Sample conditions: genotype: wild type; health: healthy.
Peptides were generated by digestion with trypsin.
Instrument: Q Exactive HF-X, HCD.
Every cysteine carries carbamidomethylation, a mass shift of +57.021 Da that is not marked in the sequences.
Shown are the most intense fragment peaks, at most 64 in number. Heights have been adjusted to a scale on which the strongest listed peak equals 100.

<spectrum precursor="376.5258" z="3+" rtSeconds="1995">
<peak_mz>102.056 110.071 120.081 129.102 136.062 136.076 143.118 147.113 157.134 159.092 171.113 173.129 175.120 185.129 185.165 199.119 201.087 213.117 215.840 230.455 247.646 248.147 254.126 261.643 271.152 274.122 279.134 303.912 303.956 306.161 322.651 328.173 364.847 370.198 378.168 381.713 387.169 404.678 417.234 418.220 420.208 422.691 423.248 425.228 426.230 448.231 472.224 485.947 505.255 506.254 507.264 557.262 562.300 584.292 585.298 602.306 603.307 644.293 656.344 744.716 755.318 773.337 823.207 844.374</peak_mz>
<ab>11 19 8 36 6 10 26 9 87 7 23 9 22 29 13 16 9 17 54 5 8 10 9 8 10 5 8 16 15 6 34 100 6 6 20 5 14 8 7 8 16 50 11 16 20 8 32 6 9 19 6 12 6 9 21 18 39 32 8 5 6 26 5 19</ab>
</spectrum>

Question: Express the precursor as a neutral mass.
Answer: 1126.556 Da; that is (m/z − 1.00728) times 3.

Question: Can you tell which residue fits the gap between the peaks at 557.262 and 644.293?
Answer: With a residue mass of 87.032, serine (S) matches the gap of 87.031.

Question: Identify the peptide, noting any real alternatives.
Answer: ALVAESHNMR [99%]

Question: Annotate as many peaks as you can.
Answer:
imm E 102.056
imm H 110.071
a2 157.134
y1 175.120
b2 185.129
y4++ 279.134
y2 306.161
y5++ 322.651
y6-H2O++ 378.168
y6++ 387.169
y3 420.208
y7++ 422.691
y8++ 472.224
y4 557.262
y5 644.293
y6 773.337
y7 844.374
Probable second peptide in the scan: NRGPPPSWGR (3+), giving b2 271.152, b3 328.173, y3 418.220, b4 425.228, y4 505.255, y5 602.306